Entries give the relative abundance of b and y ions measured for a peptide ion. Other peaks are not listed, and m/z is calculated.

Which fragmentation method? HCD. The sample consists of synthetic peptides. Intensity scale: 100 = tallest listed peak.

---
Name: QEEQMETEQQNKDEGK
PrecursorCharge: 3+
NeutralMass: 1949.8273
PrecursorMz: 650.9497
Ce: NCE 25
mz_values: [147.1128,204.1343,258.1085,333.1768,345.6745,387.1510,409.7038,448.2038,473.7331,538.2543,588.7782,653.2995,690.3417,718.8198,782.8490,809.8361,818.4003,847.3703,874.3574,902.8682,911.8916,946.4589,1176.5491]
intensity_values: [1,11,20,9,2,11,2,2,9,11,56,88,1,100,37,3,1,51,2,1,14,3,1]
ion: ["y1","y2","b2","y3","y6^2","b3","y7^2","y4","y8^2","y9^2","y10^2","y11^2","y6","y12^2","y13^2","b13^2","y7","y14^2","b14^2","b15^2","y15^2","y8","y10"]

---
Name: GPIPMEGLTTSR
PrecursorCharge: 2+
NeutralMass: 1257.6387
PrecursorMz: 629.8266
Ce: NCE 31
mz_values: [155.0815,175.1190,262.1510,268.1656,363.1987,365.2183,447.7211,464.2463,496.2475,552.7896,577.3304,625.3014,634.3519,763.3945,894.4349,991.4877,1104.5718]
intensity_values: [42,1,1,7,1,1,1,5,65,2,2,1,15,24,15,100,4]
ion: ["b2","y1","y2","b3","y3","b4","y8^2","y4","y9^2","y10^2","y5","b6","y6","y7","y8","y9","y10"]

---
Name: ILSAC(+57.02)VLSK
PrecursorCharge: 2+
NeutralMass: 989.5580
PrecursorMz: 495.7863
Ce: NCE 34
mz_values: [147.1128,227.1754,234.1448,303.6676,314.2074,347.2289,439.2442,446.2973,545.2752,606.3279,644.3436,677.3651,764.3971,877.4811]
intensity_values: [4,22,12,1,2,18,1,8,1,11,1,12,100,25]
ion: ["y1","b2","y2","y5^2","b3","y3","y8^2","y4","b5","y5","b6","y6","y7","y8"]

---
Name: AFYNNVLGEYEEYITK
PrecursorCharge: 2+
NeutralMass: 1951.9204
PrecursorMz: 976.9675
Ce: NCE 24
mz_values: [147.1128,219.1128,248.1605,361.2445,382.1761,496.2191,524.3079,610.2620,622.8059,653.3505,709.3304,729.3616,782.3931,786.3831,822.4145,867.9147,879.4359,941.4489,945.4564,1008.4785,1074.4990,1131.5204,1171.5419,1244.6045,1300.5845,1343.6730,1429.6271,1457.7158,1571.7588,1592.6903,1705.7744,1734.8221,1806.8221]
intensity_values: [3,9,13,8,5,4,7,8,1,5,26,1,7,2,8,10,2,2,16,3,11,88,1,100,1,17,2,13,11,2,2,3,1]
ion: ["y1","b2","y2","y3","b3","b4","y4","b5","y10^2","y5","b6","y12^2","y6","y13^2","b7","y14^2","b8","y15^2","y7","b9","y8","y9","b10","y10","b11","y11","b12","y12","y13","b13","b14","y14","b15"]

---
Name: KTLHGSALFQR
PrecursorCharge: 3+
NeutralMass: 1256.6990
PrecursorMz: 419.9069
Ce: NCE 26
mz_values: [175.1190,225.6266,240.6501,269.1608,282.1686,303.1775,312.6768,317.6872,343.2340,348.1954,404.7374,450.2459,458.2434,480.2929,514.7855,537.3143,563.3300,565.3093,624.3464,634.3671,695.3835,721.3992,778.4206,808.4676,915.4796,955.5359]
intensity_values: [9,8,14,8,9,22,11,2,2,16,9,100,44,6,7,1,45,47,3,32,15,18,38,5,5,1]
ion: ["y1","y3^2","b4^2","b5^2","y4^2","y2","b6^2","y5^2","b3","b7^2","b8^2","y3","y8^2","b4","y9^2","b5","y4","y10^2","b6","y5","b7","y6","y7","b8","y8","b9"]

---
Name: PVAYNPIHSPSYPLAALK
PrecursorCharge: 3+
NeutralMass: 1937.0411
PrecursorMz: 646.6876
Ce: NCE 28
mz_values: [147.1128,197.1284,260.1969,268.1656,306.7076,331.2340,402.2711,431.2289,446.7374,480.2816,490.2534,523.7977,545.2719,582.2958,592.3271,612.4079,642.3246,663.8275,697.3956,712.3539,754.4170,755.4086,768.8959,804.4145,835.9487,839.9330,871.4672,921.0015,959.5560,979.4996,1046.5880,1183.6470,1393.7838]
intensity_values: [13,47,11,23,2,4,2,3,24,10,30,3,19,4,18,12,4,4,20,3,10,17,3,6,14,5,100,24,29,4,17,12,3]
ion: ["y1","b2","y2","b3","y6^2","y3","y4","b4","b8^2","y9^2","b9^2","y10^2","b5","b11^2","y11^2","y6","b6","b12^2","y13^2","b13^2","y14^2","b7","b14^2","b15^2","y15^2","b16^2","y16^2","y17^2","y9","b9","y10","y11","y13"]

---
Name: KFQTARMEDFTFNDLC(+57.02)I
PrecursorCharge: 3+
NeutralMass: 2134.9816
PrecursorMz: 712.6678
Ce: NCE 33
mz_values: [132.1019,276.1707,292.1326,404.2292,405.2166,496.7527,505.2769,554.2662,627.8004,678.3243,732.4152,751.8585,808.8799,863.4556,866.3934,866.8871,922.9354,992.4982,1107.5251,1254.5936,1355.6412]
intensity_values: [27,7,99,4,3,3,2,18,22,50,4,21,16,3,100,67,8,5,15,7,3]
ion: ["y1","b2","y2","b3","y3","b8^2","b4","b9^2","b10^2","b11^2","b6","b12^2","b13^2","b7","b14^2","y14^2","b15^2","b8","b9","b10","b11"]

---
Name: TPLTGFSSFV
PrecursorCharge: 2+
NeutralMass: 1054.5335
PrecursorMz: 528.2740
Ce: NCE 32
mz_values: [118.0863,199.1077,265.1547,312.1918,470.2609,617.3293,791.3934,938.4618]
intensity_values: [100,8,59,4,9,5,22,15]
ion: ["y1","b2","y2","b3","b5","b6","b8","b9"]